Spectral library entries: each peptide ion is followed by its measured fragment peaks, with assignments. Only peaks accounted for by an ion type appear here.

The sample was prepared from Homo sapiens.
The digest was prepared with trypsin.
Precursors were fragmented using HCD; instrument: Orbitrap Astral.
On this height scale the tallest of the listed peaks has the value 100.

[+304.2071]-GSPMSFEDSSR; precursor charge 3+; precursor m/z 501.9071
120.080 80 imm. F
175.119 13 y1
349.181 23 y3
362.237 19 b1
421.272 18 a2
431.260 16 b2-H2O
449.267 100 b2
464.210 36 y4
546.322 12 b3
593.250 62 y5
649.363 30 a4
677.359 49 b4
746.384 19 b5-H2O
827.351 54 y7
Match confidence: confident

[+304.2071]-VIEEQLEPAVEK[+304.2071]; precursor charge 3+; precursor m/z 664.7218
141.102 34 internal PA-CO
169.097 74 internal PA
240.098 25 internal EQ-H2O
258.108 19 internal EQ
268.166 24 internal PAV
305.214 20 tag ion
376.292 14 a1
404.281 67 b1
424.263 66 y5²⁺
451.320 65 y1
517.369 77 b2
562.353 13 y2-H2O
580.361 100 y2
646.408 92 b3
679.432 86 y3
747.458 14 a4
750.469 28 y4
775.449 49 b4
847.521 78 y5
875.514 12 a5
903.506 82 b5
1016.595 18 b6
1145.635 57 b7
Match confidence: confident

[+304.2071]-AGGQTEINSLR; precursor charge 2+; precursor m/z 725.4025
112.087 20 imm. R-NH3
175.119 100 y1
288.203 35 y2
305.215 25 tag ion
348.256 19 a1
376.251 30 b1
433.272 37 b2
472.253 22 y4-NH3
602.365 46 y5
731.407 26 y6
848.453 22 b6
1074.558 53 y10
1145.572 20 b9-NH3
Match confidence: confident